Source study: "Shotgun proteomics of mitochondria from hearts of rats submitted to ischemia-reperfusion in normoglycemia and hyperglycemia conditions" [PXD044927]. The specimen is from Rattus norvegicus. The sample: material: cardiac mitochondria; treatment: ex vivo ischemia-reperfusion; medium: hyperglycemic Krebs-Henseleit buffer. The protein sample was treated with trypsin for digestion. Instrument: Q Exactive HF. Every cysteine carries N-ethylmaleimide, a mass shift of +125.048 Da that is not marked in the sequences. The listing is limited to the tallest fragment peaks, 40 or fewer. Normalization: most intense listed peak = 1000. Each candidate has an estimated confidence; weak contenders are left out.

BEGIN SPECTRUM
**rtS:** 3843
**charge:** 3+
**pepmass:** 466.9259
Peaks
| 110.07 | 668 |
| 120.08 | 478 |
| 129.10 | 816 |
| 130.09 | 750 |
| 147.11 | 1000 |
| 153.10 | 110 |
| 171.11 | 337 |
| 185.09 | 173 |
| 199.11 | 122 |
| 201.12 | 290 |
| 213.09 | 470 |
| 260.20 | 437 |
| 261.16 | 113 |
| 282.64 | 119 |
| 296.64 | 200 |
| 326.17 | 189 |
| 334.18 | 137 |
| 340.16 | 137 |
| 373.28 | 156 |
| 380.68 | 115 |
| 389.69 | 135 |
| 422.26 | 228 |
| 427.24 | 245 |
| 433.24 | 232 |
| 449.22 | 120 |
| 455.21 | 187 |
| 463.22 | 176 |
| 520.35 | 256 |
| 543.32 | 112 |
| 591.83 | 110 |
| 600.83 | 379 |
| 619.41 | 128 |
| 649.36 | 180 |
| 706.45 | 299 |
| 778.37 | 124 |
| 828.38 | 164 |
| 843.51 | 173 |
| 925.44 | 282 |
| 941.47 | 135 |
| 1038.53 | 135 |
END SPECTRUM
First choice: TPDLEHSVFLLK (near certain, 99%)
Calculated mass: 1397.7555 Da | Cleavages seen: 10 of 11 | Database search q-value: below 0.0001
Peak annotations: 110.07 -> imm. H, 120.08 -> imm. F, 129.10 -> y1-H2O, 130.09 -> y1-NH3, 147.11 -> y1, 171.11 -> a2, 185.09 -> internal PD-CO, 199.11 -> b2, 213.09 -> internal PD, 260.20 -> y2, 261.16 -> internal FL, 326.17 -> internal PDL, 334.18 -> internal SVF, 373.28 -> y3, 422.26 -> y7++, 433.24 -> y11+++, 455.21 -> internal PDLE, 520.35 -> y4, 543.32 -> y9++, 591.83 -> y10-H2O++, 600.83 -> y10++, 619.41 -> y5, 649.36 -> y11++, 706.45 -> y6, 843.51 -> y7